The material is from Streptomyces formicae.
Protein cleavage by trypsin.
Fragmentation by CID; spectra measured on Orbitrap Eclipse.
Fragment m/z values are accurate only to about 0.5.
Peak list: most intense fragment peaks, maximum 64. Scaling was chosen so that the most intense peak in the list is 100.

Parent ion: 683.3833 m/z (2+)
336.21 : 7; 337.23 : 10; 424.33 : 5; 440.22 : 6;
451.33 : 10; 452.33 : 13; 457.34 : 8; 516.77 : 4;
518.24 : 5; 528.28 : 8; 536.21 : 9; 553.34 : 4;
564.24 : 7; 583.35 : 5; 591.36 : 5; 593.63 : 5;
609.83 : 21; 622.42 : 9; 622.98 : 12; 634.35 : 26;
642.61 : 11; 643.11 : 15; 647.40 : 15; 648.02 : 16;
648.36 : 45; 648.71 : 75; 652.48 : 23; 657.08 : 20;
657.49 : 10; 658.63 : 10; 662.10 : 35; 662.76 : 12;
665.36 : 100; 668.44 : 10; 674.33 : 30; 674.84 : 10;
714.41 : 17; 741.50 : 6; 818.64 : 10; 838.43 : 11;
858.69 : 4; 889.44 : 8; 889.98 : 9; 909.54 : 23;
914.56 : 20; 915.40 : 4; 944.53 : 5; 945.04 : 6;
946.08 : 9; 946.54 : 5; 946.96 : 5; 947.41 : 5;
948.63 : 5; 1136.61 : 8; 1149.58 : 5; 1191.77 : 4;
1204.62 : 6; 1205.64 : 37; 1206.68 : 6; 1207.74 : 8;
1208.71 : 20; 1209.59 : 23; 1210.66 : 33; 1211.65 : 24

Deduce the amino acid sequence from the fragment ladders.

The neutral mass of the precursor (m/z 683.3833, 2+) is 1364.752 Da.

y-ion ladder, read starting at the C-terminus, from H2O plus a proton (19.018):
y ion 457.34: +438.32 = a gap (residues unknown)
y ion 528.28: +70.94 = A
y ion 714.41: +186.13 = W
y ion 914.56: +200.15 = a gap that may be A + E, or L/I + S, or T + V (this step gives no order)
Whole peptide (MH+) minus the last y ion: 451.20 = F with the terminal +304.21

b series, read from the N-terminus, beginning at a proton (1.007):
b1 452.33: +451.32 = F with the terminal +304.21
b2 553.34: +101.01 = T
b3 652.48: +99.14 = V
b4 838.43: +185.95 = W
b5 909.54: +71.11 = A
b ion 1191.77: +282.23 = a gap (residues unknown)
Mass difference, last b ion to MH+ minus H2O: 155.98 = R

Putting the steps together: (+304.21)-FTVWA[282.23]R. This is not a full sequence.

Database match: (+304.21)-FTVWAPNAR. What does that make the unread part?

282.23 Da is PNA, whose residues add up to 282.133.
Calculated mass 1364.753 Da; observed 1364.752 Da.

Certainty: near certain
Peak annotations:
m/z 424.33: a1
m/z 440.22: y4-NH3
m/z 452.33: b1
m/z 457.34: y4
m/z 528.28: y5
m/z 553.34: b2
m/z 634.35: b3-H2O
m/z 652.48: b3
m/z 674.33: precursor-H2O²⁺
m/z 714.41: y6
m/z 838.43: b4
m/z 909.54: b5
m/z 914.56: y8
m/z 915.40: y8 13C
m/z 1191.77: b8